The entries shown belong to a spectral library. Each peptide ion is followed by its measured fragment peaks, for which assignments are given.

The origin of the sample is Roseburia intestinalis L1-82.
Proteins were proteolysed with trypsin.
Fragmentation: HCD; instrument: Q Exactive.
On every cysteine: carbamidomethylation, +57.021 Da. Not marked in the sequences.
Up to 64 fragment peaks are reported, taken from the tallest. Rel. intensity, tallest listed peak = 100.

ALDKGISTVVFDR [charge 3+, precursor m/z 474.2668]
110.072	4	?
112.087	4	immonium R-NH3
115.022	4	?
115.087	4	?
116.071	7	?
120.081	29	immonium F
125.071	5	?
129.102	28	?
130.086	3	?
134.993	4	?
136.076	4	?
143.118	3	internal GI-CO
147.112	5	?
150.988	3	?
153.066	3	?
155.118	4	?
157.133	36	a2
158.092	7	y1-NH3
161.092	3	?
171.113	4	internal GI
171.149	8	internal VV-CO
173.128	11	internal IS-CO
175.119	70	y1
177.004	4	?
185.128	14	b2
199.144	3	internal VV
201.123	5	internal IS
216.123	5	?
219.116	4	?
219.149	7	internal VF-CO
226.118	8	?
235.108	3	internal FD-CO
244.129	9	internal DK
247.144	3	internal VF
263.103	4	internal FD
268.645	3	y4(2+)
273.119	11	y2-NH3
285.683	6	?
290.145	13	y2
300.156	3	b3
301.151	4	internal DKG
384.717	3	b8-H2O(2+)
386.239	6	internal KGIS
411.248	6	?
414.235	4	internal LDKG
420.187	8	y3-NH3
437.214	75	y3
467.260	4	b5-H2O
485.271	6	b5
536.282	100	y4
570.362	4	a6
588.370	3	?
598.355	9	b6
602.315	4	?
635.350	19	y5
667.375	4	b7-H2O
685.387	3	b7
736.395	4	y6
750.410	5	?
768.424	12	b8-H2O
786.434	10	b8
787.420	4	?
823.426	7	y7
993.533	4	y9
Chance of being right: 0.99